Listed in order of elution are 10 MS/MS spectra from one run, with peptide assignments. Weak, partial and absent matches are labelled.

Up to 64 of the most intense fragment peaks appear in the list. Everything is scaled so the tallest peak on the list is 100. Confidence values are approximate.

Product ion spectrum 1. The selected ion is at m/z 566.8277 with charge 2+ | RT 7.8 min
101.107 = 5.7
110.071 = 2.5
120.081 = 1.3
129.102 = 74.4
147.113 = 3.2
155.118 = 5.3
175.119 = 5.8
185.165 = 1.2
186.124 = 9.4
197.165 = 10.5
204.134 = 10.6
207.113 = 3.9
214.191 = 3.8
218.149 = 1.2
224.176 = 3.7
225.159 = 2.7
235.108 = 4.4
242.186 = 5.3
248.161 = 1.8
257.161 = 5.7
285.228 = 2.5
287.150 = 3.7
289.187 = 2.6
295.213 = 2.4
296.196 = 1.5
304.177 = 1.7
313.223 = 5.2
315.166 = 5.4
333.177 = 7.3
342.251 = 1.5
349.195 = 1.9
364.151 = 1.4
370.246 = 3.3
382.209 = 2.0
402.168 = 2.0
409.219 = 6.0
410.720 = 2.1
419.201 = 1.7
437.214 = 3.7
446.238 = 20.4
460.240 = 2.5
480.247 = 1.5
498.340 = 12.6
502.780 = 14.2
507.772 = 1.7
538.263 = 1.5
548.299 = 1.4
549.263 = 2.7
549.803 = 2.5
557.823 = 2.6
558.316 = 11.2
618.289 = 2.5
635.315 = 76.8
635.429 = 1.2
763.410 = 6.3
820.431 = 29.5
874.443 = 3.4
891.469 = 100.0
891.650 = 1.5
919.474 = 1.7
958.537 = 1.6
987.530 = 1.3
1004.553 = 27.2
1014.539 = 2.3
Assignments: 175.119: y1 +R; 409.219: y3 +YA; 538.263: y4 +E; 635.315: y5 +P; 763.410: y6 +K; 382.209: y6(2+); 820.431: y7 +G; 410.720: y7(2+); 891.469: y8 +A; 446.238: y8(2+); 1004.553: y9 +I; 502.780: y9(2+); 242.186: b2 +KI; 313.223: b3 +A; 370.246: b4 +G; 498.340: b5 +K; 958.537: b9; 618.289: y5-NH3; 874.443: y8-NH3; 987.530: y9-NH3; 224.176: b2-H2O; 225.159: b2-NH3; 295.213: b3-H2O; 296.196: b3-NH3; 101.107: a1; 214.191: a2; 285.228: a3; 342.251: a4; 557.823: parent-H2O(2+); 558.316: parent-NH3(2+); 186.124: internal GK; 207.113: internal YA-CO; 235.108: internal YA; 257.161: internal AGK; 364.151: internal EYA
Likeliest peptide: KIAGKPEYAR
Confidence in the match: firm, 99%

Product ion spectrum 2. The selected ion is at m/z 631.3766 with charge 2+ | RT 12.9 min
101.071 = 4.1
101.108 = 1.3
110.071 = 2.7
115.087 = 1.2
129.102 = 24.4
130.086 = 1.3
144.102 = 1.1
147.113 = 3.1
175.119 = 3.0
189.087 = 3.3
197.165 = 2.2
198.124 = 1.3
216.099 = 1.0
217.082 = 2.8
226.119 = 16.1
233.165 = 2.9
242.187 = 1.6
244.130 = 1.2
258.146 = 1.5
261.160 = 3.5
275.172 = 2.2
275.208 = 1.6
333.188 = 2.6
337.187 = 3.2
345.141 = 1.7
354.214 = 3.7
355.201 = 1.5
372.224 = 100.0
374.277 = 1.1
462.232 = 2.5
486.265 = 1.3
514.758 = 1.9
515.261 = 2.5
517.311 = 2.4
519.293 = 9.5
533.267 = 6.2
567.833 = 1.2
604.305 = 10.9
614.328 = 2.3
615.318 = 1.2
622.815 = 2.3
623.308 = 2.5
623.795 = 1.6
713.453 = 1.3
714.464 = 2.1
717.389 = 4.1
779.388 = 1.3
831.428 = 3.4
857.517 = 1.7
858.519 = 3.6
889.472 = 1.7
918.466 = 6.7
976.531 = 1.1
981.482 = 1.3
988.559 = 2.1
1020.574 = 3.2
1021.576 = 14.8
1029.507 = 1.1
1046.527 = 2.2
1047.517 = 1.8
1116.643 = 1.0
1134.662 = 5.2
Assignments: 147.113: y1 +K; 275.208: y2 +K; 374.277: y3 +V; 713.453: y6 +PIE; 857.517: y8 +GS; 1020.574: y9 +Y; 242.187: b2 +KI; 129.102: y1-H2O; 130.086: y1-NH3; 1116.643: y10-NH3; 101.108: a1
Likeliest peptide: KIYGSPIEVKK
Confidence in the match: good, 90%

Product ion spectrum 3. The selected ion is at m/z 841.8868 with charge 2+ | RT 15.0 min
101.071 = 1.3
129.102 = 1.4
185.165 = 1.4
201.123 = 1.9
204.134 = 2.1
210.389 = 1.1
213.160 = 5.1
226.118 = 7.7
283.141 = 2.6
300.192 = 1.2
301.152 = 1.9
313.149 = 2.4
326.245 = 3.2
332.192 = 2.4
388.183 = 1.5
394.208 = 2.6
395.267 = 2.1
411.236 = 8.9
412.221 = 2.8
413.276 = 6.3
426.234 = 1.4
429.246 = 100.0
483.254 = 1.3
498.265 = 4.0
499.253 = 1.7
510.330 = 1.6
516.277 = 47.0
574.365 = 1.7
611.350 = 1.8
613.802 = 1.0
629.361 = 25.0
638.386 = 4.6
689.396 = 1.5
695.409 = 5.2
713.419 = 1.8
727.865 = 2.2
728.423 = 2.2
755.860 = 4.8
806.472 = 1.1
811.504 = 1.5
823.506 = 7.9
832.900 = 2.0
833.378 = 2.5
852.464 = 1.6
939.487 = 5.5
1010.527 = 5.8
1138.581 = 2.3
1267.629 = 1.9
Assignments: 574.365: y5; 689.396: y6 +D; 852.464: y7 +Y; 939.487: y8 +S; 1010.527: y9 +A; 1138.581: y10 +Q; 1267.629: y11 +E; 755.860: y14(2+) +GGE; 129.102: y1-H2O; 201.123: y2-NH3; 833.378: parent-NH3(2+); 101.071: immonium Q
Likeliest peptide: GDGGEEQASYDSLRAK
Confidence in the match: good, 90%

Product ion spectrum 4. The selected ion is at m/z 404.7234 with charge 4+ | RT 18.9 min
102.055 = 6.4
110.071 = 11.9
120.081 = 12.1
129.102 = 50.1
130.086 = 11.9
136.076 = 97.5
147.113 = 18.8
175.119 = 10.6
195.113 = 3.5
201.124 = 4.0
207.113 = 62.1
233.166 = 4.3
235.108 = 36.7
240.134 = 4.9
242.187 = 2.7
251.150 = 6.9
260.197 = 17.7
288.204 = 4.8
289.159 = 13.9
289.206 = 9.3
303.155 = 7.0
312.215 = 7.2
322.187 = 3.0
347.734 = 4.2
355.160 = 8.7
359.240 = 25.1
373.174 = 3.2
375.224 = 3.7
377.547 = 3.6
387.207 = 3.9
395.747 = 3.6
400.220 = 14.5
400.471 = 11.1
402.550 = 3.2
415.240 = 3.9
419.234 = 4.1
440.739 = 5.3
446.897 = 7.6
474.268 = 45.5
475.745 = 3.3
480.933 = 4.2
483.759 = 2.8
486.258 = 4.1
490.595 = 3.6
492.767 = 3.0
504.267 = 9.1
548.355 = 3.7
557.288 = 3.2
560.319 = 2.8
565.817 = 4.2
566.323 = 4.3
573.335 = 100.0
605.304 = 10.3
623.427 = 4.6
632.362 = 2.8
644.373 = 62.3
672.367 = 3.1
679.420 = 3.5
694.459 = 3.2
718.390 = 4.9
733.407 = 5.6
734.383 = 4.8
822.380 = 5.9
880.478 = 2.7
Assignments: 147.113: y1 +K; 260.197: y2 +L; 375.224: y3 +D; 504.267: y4 +E; 632.362: y5 +K; 733.407: y6 +T; 880.478: y7 +F; 440.739: y7(2+); 565.817: y9(2+) +HL; 377.547: y9(3+); 415.240: y10(3+) +I; 373.174: b3 +EKD; 486.258: b4 +I; 492.767: b8(2+); 490.595: b12(3+); 129.102: y1-H2O; 130.086: y1-NH3; 242.187: y2-H2O; 240.134: b2-H2O; 355.160: b3-H2O; 605.304: b5-H2O; 303.155: b5-H2O(2+); 718.390: b6-H2O; 483.759: b8-H2O(2+); 102.055: a1; 400.220: parent-H2O(4+); 400.471: parent-NH3(4+); 110.071: immonium H; 120.081: immonium F; 566.323: y9(2+) iso1
Likeliest peptide: EKDIHLFTKEDLK
Confidence in the match: firm, 99%
Further peaks fit a co-eluting peptide: YAVDALR, charge 2, m/z 404.22; its peaks: 175.119: y1; 235.108: b2; 288.204: y2; 359.240: y3; 474.268: y4; 573.335: y5; 644.373: y6

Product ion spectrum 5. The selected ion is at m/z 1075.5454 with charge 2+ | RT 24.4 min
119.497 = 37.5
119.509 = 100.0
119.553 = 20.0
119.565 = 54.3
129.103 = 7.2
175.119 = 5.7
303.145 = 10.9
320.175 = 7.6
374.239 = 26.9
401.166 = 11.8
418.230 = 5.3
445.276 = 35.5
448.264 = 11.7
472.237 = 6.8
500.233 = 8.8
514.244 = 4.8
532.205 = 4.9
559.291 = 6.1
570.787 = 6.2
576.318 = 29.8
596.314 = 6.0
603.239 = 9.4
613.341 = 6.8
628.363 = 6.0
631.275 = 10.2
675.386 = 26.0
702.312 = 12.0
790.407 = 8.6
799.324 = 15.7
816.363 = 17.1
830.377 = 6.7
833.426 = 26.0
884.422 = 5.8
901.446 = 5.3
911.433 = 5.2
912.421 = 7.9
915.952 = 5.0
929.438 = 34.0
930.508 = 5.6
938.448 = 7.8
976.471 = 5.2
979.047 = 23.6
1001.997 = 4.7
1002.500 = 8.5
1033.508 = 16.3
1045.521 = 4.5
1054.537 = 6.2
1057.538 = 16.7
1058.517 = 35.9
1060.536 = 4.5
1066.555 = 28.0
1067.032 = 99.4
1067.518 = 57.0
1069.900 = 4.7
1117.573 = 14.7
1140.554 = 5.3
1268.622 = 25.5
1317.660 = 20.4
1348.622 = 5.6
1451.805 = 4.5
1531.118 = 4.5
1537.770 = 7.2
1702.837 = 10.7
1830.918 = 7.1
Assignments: 175.119: y1 +R; 613.341: y6; 833.426: y8 +GY; 1033.508: y10 +AE; 1348.622: y12 +WE; 1702.837: y16; 1830.918: y17 +K; 915.952: y17(2+); 320.175: b2 +YR; 448.264: b3 +K; 1117.573: b9; 559.291: b9(2+); 1317.660: b11 +AE; 1537.770: b13 +GY; 596.314: y6-NH3; 303.145: b2-NH3; 1066.555: parent-H2O(2+); 1067.032: parent-NH3(2+)
Likeliest peptide: YRKPASVWEAEGYPIGNGR
Confidence in the match: good, 90%

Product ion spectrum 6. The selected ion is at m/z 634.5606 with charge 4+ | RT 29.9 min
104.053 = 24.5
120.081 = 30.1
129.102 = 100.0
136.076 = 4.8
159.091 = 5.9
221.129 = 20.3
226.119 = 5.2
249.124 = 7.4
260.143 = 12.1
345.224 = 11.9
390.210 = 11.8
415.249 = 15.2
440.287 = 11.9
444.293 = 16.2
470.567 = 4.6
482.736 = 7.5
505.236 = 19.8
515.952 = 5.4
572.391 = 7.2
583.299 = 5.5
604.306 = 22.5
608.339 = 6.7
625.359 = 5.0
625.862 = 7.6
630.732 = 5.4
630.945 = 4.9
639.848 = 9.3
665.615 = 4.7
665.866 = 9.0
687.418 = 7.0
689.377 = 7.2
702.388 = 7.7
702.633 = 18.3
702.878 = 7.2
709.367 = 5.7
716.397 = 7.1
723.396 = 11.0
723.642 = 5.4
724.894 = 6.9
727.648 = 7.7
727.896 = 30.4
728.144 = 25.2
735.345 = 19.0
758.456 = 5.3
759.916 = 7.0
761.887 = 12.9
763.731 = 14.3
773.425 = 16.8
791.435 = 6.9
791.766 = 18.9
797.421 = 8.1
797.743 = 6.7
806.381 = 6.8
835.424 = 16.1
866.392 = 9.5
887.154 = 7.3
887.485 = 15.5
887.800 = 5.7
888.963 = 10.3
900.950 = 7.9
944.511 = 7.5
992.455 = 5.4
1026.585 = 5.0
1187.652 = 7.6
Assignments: 390.210: y4; 505.236: y5 +D; 604.306: y6 +V; 735.345: y7 +M; 866.392: y8 +M; 470.567: b13(3+); 761.887: b14(2+) +L; 835.424: b15(2+) +F; 900.950: b16(2+) +M; 104.053: immonium M; 120.081: immonium F
Likeliest peptide: KLEHNEGSKMASPLFMMVDSGAR
Confidence in the match: good, 90%

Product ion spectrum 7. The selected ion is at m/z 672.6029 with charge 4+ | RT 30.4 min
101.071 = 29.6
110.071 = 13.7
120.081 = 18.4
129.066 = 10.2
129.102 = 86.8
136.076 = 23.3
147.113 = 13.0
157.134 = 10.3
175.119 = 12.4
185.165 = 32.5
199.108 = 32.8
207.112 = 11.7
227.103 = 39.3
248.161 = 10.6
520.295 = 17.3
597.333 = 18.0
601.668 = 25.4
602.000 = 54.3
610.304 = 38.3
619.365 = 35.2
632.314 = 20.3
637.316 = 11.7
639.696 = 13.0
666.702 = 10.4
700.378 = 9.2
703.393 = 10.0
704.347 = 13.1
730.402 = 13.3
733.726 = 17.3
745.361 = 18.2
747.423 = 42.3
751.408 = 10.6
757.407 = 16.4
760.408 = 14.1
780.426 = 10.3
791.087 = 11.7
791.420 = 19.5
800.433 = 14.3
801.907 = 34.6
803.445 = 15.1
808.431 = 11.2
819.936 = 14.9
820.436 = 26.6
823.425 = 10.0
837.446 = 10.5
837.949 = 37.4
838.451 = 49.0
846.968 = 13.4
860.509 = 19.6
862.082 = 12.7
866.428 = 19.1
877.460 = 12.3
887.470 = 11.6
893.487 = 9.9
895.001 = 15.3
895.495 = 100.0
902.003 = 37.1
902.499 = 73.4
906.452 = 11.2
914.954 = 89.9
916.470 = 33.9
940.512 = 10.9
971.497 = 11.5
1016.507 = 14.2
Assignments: 175.119: y1 +R; 632.314: y6; 760.408: y7 +K; 751.408: y14(2+); 819.936: y15(2+) +H; 940.512: y17(2+) +QL; 733.726: y20(3+) +TAF; 757.407: y21(3+) +A; 791.087: y22(3+) +T; 877.460: y25(3+) +ATS; 129.066: b2 +GA; 101.071: a2; 110.071: immonium H; 120.081: immonium F; 791.420: y22(3+) iso1; 820.436: y15(2+) iso1
Likeliest peptide: GATSTATAFQLHNILNSSLKNGSAQR
Confidence in the match: good, 90%

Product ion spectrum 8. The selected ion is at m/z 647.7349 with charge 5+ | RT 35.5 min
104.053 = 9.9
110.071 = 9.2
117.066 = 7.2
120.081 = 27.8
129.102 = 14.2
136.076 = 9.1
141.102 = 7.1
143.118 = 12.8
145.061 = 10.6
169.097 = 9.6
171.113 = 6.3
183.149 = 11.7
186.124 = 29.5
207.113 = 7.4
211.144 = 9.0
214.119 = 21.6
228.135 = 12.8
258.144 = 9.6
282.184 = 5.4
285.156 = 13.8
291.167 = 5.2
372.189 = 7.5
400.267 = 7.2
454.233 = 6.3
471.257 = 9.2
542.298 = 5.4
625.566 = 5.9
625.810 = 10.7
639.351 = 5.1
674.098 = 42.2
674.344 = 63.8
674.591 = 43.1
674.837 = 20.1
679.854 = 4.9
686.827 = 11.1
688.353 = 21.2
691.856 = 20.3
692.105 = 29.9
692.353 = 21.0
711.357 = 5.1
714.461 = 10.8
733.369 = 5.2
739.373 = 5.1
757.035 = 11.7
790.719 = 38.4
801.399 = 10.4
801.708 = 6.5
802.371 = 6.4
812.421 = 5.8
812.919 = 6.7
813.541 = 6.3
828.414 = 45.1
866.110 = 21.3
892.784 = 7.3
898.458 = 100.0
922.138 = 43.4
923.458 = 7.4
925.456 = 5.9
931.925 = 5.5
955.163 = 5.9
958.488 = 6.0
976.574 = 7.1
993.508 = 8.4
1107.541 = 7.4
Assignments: 291.167: y3 +SGK; 686.827: y12(2+); 931.925: y16(2+); 711.357: y18(3+) +RL; 757.035: y19(3+) +H; 790.719: y20(3+) +T; 828.414: y21(3+) +I; 866.110: y22(3+) +I; 898.458: y23(3+) +P; 922.138: y24(3+) +A; 955.163: y25(3+) +V; 145.061: b2 +SG; 258.144: b3 +L; 372.189: b4 +N; 471.257: b5 +V; 542.298: b6 +A; 639.351: b7 +P; 129.102: y1-H2O; 186.124: y2-H2O; 454.233: b5-NH3; 117.066: a2; 141.102: internal AP-CO; 143.118: internal GL-CO; 169.097: internal AP; 171.113: internal GL; 183.149: internal PI-CO; 211.144: internal PI; 214.119: internal NV; 228.135: internal LN; 282.184: internal API; 285.156: internal GLN; 104.053: immonium M; 110.071: immonium H; 120.081: immonium F; 136.076: immonium Y
Likeliest peptide: SGLNVAPIITHRLPYTEFREGFEAMNSGK
Confidence in the match: good, 90%

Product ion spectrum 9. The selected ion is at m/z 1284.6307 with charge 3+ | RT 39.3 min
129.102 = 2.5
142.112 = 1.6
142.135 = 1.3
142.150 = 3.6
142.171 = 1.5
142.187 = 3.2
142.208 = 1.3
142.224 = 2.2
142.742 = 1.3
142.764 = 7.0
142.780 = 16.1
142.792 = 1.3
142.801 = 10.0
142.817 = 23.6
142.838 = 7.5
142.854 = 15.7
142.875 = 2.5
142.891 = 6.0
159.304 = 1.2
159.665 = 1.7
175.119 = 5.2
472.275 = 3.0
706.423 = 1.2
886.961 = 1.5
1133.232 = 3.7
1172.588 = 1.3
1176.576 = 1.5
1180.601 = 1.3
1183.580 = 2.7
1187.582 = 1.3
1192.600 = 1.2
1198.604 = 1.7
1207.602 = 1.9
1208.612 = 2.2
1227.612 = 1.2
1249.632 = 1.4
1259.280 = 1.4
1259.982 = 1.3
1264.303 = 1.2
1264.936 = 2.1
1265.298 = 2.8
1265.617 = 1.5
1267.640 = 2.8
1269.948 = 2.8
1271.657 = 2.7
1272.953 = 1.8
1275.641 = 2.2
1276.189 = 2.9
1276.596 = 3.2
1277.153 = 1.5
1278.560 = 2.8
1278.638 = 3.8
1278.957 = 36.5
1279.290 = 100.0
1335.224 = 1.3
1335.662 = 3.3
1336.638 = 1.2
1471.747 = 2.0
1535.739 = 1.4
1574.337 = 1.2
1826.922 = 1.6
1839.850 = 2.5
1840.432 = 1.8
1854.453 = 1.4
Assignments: 175.119: y1 +R; 1180.601: y11; 886.961: y15(2+); 1826.922: y32(2+); 1183.580: b11; 1336.638: b23(2+); 1275.641: y12-H2O; 1278.638: parent-H2O(3+); 1278.957: parent-NH3(3+); 1279.290: parent-NH3(3+) iso1
Likeliest peptide: QAQEAVREAAEATGQYYVNHRWLGGMLTNMSTIR
Confidence in the match: tentative, 60%

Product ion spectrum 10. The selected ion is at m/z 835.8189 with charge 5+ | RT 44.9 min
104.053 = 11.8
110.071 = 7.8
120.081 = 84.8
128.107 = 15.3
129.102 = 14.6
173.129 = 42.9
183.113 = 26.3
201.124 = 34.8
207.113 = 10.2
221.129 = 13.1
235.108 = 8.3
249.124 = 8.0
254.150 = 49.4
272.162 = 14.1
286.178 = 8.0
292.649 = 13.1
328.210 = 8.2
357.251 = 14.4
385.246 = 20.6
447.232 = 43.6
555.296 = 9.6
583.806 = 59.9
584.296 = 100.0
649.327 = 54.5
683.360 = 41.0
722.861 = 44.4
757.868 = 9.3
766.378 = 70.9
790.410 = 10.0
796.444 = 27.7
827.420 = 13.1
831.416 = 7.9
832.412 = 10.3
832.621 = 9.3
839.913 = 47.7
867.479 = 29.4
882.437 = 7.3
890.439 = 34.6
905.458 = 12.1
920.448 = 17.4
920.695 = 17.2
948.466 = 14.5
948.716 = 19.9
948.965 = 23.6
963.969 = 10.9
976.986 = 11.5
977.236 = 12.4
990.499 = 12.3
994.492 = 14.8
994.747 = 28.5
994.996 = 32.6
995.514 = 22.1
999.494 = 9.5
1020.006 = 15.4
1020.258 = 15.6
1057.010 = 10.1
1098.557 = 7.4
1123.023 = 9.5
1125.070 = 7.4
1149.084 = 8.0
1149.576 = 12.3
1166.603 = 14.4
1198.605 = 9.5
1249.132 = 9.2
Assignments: 447.232: y4; 584.296: y5 +H; 292.649: y5(2+); 683.360: y6 +V; 796.444: y7 +L; 867.479: y8 +A; 555.296: y10(2+) +NQ; 1166.603: y11 +G; 583.806: y11(2+); 649.327: y12(2+) +M; 722.861: y13(2+) +F; 766.378: y14(2+) +S; 839.913: y15(2+) +F; 890.439: y16(2+) +T; 963.969: y17(2+) +F; 999.494: y18(2+) +A; 1057.010: y19(2+) +D; 201.124: b2 +VT; 272.162: b3 +A; 385.246: b4 +L; 1125.070: b20(2+); 1198.605: b21(2+) +F; 1249.132: b22(2+) +T; 1149.576: y11-NH3; 757.868: y14-NH3(2+); 183.113: b2-H2O; 254.150: b3-H2O; 173.129: a2; 357.251: a4; 832.412: parent-NH3(5+); 207.113: internal FS-CO; 221.129: internal FT-CO; 235.108: internal FS; 249.124: internal FT; 286.178: internal TAL; 104.053: immonium M; 110.071: immonium H; 120.081: immonium F
Likeliest peptide: VTALIDQFNKMKEEGKVMDAFTFSFMGNQALVHGSQR
Confidence in the match: firm, 99%

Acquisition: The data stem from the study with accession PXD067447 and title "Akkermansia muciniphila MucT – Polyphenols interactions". Material from Akkermansia muciniphila ATCC BAA-835 was analysed. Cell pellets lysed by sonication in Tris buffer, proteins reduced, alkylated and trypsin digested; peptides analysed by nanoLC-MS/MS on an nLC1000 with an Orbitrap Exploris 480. Sample details: strain: MucT (ATCC BAA-835); material: cells; medium: basal medium; treatment: vehicle control; time: 21 h. Proteolysis was carried out with trypsin. Spectra were acquired by HCD fragmentation; the instrument was Orbitrap Exploris 480.